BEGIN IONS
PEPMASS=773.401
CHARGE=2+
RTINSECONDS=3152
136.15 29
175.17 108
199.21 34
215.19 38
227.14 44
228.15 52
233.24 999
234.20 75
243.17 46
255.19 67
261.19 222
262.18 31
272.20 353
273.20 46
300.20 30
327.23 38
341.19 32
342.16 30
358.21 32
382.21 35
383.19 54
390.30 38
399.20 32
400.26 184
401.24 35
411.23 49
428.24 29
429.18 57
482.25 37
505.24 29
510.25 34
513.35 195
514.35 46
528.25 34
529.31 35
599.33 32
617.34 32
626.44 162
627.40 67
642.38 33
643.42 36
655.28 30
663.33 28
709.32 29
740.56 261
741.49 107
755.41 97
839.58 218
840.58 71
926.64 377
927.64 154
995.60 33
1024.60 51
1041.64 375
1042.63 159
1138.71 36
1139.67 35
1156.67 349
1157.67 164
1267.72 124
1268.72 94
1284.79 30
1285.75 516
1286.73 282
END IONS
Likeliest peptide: FIEDN[Deamidated]SVNLLQPR, 60%; alternatively FIEDNSVN[Deamidated]LLQPR, 30%
These differ only in where the modification sits.
From protein: 3-methylcrotonyl-CoA carboxylase, putative (Tb08.10K10.840, Q57YQ4) | Protein's organism: Trypanosoma brucei
Identified fragments (best match):
175.17 y1
233.24 a2
243.17 b2-18
255.19 y2-17
261.19 b2
272.20 y2
382.21 y3-18
383.19 y3-17
390.30 b3
400.26 y3
401.24 y3 iso1
505.24 b4
513.35 y4
514.35 y4 iso1
626.44 y5
627.40 y5 iso1
643.42 y11^2
740.56 y6
741.49 y6 iso1
839.58 y7
840.58 y7 iso1
926.64 y8
927.64 y8 iso1
1024.60 y9-17
1041.64 y9
1042.63 y9 iso1
1138.71 y10-18
1156.67 y10
1157.67 y10 iso1
1267.72 y11-18
1268.72 y11-18 iso1
1285.75 y11
1286.73 y11 iso1

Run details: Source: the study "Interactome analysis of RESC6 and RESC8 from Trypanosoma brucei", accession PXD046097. Species sampled: Trypanosoma brucei. The sample: strain: procyclic form 29-13; material: mitochondrial extract; extract: streptavidin pulldown of biotinylated proteins; genotype: RESC8-TurboID, RESC14 RNAi. The proteins underwent trypsin digestion. These are HCD spectra acquired on Orbitrap Fusion Lumos. Low-resolution MS/MS; allow 0.5 m/z on fragment masses.